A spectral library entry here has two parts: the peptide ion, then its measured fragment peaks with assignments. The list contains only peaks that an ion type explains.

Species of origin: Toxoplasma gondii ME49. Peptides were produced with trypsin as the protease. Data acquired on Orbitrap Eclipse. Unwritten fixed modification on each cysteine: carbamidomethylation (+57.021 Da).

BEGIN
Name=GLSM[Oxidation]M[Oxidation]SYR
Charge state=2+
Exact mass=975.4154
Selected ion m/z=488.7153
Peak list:
• 86.096 : 53 <imm(L/I)>
• 143.117 : 100 <a2>
• 171.112 : 28 <b2>
• 173.128 : 41 <internal-LS-CO>
• 175.119 : 23 <y1>
• 201.123 : 10 <internal-LS>
• 235.075 : 11 <internal-SM[Oxidation]>
• 258.145 : 8 <b3>
• 338.183 : 8 <y2>
• 360.146 : 14 <y5^2>
• 371.664 : 24 <y6-CH4SO^2>
• 403.662 : 18 <y6^2>
• 407.200 : 8 <y3-H2O>
• 425.215 : 27 <y3>
• 508.251 : 30 <y4-CH4SO>
• 572.250 : 39 <y4>
• 655.285 : 20 <y5-CH4SO>
• 719.287 : 12 <y5>
• 742.319 : 80 <y6-CH4SO>
• 806.317 : 41 <y6>
END
Est. probability: 0.99

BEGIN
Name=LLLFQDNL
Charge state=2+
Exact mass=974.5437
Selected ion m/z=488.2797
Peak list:
• 84.044 : 9 <imm(Q-NH3)>
• 86.096 : 100 <imm(L/I)>
• 87.055 : 6 <imm(N)>
• 88.039 : 6 <imm(D)>
• 101.071 : 7 <imm(Q)>
• 120.081 : 22 <imm(F)>
• 132.102 : 14 <y1>
• 199.181 : 55 <a2>
• 227.176 : 64 <b2>
• 229.119 : 4 <y2-NH3>
• 230.078 : 6 <internal-DN>
• 233.165 : 13 <internal-LF-CO>
• 244.093 : 8 <internal-QD>
• 261.160 : 12 <internal-LF>
• 276.135 : 16 <internal-FQ>
• 340.260 : 30 <b3>
• 344.146 : 5 <y3-NH3>
• 358.136 : 4 <internal-QDN>
• 374.245 : 6 <internal-LLF>
• 389.219 : 10 <internal-LFQ>
• 391.162 : 14 <internal-FQD>
• 471.222 : 4 <y4-H2O>
• 502.304 : 5 <internal-LLFQ>
• 504.246 : 7 <internal-LFQD>
• 615.386 : 4 <b5>
• 619.273 : 8 <y5-NH3>
• 730.414 : 4 <b6>
END
Est. probability: 0.98